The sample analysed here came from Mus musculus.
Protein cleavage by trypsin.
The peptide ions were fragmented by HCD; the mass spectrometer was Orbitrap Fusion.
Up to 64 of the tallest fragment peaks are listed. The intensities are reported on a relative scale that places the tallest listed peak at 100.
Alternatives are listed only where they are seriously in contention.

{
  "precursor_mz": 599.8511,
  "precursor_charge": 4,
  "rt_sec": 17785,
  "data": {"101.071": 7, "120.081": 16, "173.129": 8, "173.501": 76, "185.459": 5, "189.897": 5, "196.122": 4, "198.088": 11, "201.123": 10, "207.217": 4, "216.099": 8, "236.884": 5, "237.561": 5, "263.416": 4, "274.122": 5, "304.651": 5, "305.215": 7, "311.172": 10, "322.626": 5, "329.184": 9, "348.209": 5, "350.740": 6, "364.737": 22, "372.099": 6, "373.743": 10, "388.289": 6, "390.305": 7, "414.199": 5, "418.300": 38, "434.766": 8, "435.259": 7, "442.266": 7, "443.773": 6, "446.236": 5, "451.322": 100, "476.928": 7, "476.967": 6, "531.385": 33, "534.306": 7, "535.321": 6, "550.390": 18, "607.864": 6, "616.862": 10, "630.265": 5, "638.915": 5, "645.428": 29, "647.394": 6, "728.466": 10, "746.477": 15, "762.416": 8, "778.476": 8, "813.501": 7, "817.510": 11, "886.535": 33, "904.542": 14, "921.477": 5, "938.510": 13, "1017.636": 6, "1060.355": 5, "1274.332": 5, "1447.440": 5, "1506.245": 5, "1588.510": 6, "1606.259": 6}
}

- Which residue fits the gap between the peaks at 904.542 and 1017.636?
  The distance between the peaks is 113.094, which fits the residue mass of leucine or isoleucine (L/I), 113.084.

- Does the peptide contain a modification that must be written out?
  Yes, it has a TMTpro tag on the N-terminus, carbamidomethylation on C12 and a TMTpro tag on K16.

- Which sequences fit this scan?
  (tmtpro)-IINTASIQSLIC(cam)NNVK(tmtpro) (confidence 99%)

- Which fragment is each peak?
  - y1, 451.32
- y2, 550.39
- y4, 778.48
- y5, 938.51
- b1, 418.30
- b2, 531.39
- b3, 645.43
- b4, 746.48
- b5, 817.51
- b6, 904.54
- b7, 1017.64
- y5-NH3, 921.48
- b4-H2O, 728.47
- b6-H2O, 886.54
- a1, 390.31
- SI-CO internal, 173.13
- NT-H2O internal, 198.09
- SI internal, 201.12
- NT internal, 216.10
- IC(cam) internal, 274.12
- INT-H2O internal, 311.17
- INT internal, 329.18
- IQSL internal, 442.27
- Q immonium, 101.07
- cleaved tag, 305.22

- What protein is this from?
  Prostaglandin G/H synthase 2 (Ptgs2, Q05769), residues 544 to 559.

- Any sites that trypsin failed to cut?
  Missed sites: 0.